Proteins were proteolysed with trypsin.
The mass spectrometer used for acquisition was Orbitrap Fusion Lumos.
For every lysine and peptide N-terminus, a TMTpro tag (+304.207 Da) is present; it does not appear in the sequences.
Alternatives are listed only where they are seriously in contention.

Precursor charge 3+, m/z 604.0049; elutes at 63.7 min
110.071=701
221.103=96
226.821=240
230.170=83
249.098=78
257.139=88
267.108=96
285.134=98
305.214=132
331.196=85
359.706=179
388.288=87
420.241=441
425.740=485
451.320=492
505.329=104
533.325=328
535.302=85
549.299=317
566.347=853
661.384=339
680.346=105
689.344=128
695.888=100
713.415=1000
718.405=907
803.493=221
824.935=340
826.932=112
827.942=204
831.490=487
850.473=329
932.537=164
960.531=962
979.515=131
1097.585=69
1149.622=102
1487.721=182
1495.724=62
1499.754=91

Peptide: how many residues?
10 amino acid residues.

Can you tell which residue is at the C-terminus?
K (lysine).

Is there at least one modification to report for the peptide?
No modification to report.

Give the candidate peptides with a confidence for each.
1) DIQGLEHFDK [99%]

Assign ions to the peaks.
* 110.071 = Imm-H
* 249.098 = EH-H2O internal
* 257.139 = HF-CO internal
* 267.108 = EH internal
* 285.134 = HF internal
* 305.214 = cleaved tag
* 420.241 = b1+
* 425.740 = y4++
* 451.320 = y1+
* 505.329 = a2+
* 533.325 = b2+
* 549.299 = b7++
* 566.347 = y2+
* 661.384 = b3+
* 680.346 = b9++
* 695.888 = y9++
* 713.415 = y3+
* 718.405 = b4+
* 803.493 = a5+
* 831.490 = b5+
* 850.473 = y4+
* 932.537 = a6+
* 960.531 = b6+
* 979.515 = y5+
* 1097.585 = b7+
* 1149.622 = y7+

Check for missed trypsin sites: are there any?
None.

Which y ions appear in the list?
y1, y2, y3, y4, y5, y7 and y9.

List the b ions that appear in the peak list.
b1, b2, b3, b4, b5, b6, b7 and b9.

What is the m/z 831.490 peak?
The ion at m/z 831.490 is b5+, corresponding to the first 5 residues (DIQGL), charge 1+.